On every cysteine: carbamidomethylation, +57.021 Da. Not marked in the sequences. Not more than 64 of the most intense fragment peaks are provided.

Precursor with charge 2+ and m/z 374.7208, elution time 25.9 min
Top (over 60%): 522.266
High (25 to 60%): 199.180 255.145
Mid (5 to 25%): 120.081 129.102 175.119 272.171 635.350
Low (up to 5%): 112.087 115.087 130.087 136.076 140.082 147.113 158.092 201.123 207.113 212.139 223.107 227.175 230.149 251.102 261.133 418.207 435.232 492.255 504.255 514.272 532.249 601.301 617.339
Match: LISYPR
Confidence in the match: 0.99
Other contenders: none found
Modified residues: none; Elemental formula: C35H57N9O9; Matched intensity: 87%
Fragment ions: immonium R-NH3 112.087 | immonium Y 136.076 | y1-NH3 158.092 | y1 175.119 | a2 199.180 | int. IS 201.123 | int. SY-CO 223.107 | b2 227.175 | int. SY 251.102 | y2-NH3 255.145 | y2 272.171 | y3-NH3 418.207 | y3 435.232 | y4-H2O 504.255 | y4 522.266 | y5-H2O 617.339 | y5 635.350

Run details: Spectra were acquired by HCD fragmentation. No biological sample was used; the peptides were synthesised.